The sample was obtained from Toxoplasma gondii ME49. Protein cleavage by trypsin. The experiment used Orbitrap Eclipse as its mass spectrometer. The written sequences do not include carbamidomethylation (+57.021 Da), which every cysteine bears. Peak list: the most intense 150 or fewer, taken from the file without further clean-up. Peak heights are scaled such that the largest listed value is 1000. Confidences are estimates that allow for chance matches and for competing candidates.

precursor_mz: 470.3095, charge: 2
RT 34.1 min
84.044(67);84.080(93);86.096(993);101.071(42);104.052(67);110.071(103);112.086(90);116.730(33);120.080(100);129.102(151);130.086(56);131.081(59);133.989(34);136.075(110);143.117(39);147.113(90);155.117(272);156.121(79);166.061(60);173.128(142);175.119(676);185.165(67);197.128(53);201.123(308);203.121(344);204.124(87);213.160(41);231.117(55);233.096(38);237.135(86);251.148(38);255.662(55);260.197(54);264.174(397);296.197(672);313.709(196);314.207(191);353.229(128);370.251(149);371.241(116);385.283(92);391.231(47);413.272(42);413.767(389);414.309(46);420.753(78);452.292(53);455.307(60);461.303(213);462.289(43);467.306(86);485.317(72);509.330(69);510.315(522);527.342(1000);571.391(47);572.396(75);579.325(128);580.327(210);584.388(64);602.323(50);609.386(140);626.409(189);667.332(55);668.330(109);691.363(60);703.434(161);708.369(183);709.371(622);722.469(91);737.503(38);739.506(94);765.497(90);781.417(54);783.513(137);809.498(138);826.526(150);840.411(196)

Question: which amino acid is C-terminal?
Arginine (R)

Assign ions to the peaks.
86.096 imm L/I, 112.086 imm R-17, 173.128 a2, 175.119 y1, 185.165 LV-28 internal, 197.128 VP internal, 201.123 b2, 213.160 LV internal, 255.662 y4-17(2+), 264.174 y4(2+), 296.197 b3-18, 313.709 y5(2+), 353.229 PVR internal, 370.251 y6(2+), 385.283 a4, 413.272 b4, 413.767 y7(2+), 461.303 prec-18(2+), 509.330 y4-18, 510.315 y4-17, 527.342 y4, 626.409 y5, 722.469 y6-17, 737.503 a7, 765.497 b7, 809.498 y7-17, 826.526 y7

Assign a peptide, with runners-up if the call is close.
LSLVPVRR
Probability correct: 99%

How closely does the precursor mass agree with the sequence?
The error is +2.0 ppm, given a calculated m/z of 470.3085.

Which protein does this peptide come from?
Small ribosomal subunit protein uS5 (RPS2, A0A125YUG3), residues 142 to 149.